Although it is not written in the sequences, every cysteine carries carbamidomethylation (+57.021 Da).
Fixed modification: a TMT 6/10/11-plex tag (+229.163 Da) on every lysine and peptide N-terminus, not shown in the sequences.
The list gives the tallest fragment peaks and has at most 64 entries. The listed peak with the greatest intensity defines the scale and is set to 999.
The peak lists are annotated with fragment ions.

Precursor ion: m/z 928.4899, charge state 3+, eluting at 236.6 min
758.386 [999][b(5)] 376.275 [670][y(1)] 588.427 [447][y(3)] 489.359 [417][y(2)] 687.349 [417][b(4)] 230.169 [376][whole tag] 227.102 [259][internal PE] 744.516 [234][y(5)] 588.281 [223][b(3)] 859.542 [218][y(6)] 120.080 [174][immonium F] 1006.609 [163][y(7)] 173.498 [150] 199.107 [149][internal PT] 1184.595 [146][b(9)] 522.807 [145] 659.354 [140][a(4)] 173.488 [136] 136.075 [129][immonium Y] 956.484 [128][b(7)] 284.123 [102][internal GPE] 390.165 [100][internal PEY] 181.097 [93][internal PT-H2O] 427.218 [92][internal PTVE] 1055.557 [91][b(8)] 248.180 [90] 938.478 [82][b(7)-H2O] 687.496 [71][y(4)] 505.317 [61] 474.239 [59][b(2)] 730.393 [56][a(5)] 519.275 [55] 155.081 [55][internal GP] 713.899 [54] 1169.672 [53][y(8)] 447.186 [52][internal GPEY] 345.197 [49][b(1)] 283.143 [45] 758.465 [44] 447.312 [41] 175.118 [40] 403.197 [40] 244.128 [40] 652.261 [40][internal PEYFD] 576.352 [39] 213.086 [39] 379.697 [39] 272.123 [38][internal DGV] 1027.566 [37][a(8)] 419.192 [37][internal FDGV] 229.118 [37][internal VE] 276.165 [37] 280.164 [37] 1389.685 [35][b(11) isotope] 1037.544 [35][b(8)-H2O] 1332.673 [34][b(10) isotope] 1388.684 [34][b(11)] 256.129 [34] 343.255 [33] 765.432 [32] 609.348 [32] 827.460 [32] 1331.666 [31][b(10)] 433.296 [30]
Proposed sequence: DENVAPTVEFGPEYFDGVVIK, 0.99
Modifications: only the fixed ones | Theoretical neutral mass: 2782.4471 Da | Cleavages seen: 18 of 20 | Neutral mass: 2782.448 Da | Residues whose order the peaks leave open: P6-T7, P12-E13

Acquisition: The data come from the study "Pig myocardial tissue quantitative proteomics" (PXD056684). organism=Sus scrofa domesticus. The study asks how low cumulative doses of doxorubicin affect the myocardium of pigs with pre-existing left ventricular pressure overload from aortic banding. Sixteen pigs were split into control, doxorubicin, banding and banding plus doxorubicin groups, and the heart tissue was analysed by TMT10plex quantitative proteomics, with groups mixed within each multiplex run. Conditions of this sample: strain: Large White; material: myocardial tissue. The proteins were cleaved with trypsin. Acquired on Orbitrap Fusion with HCD.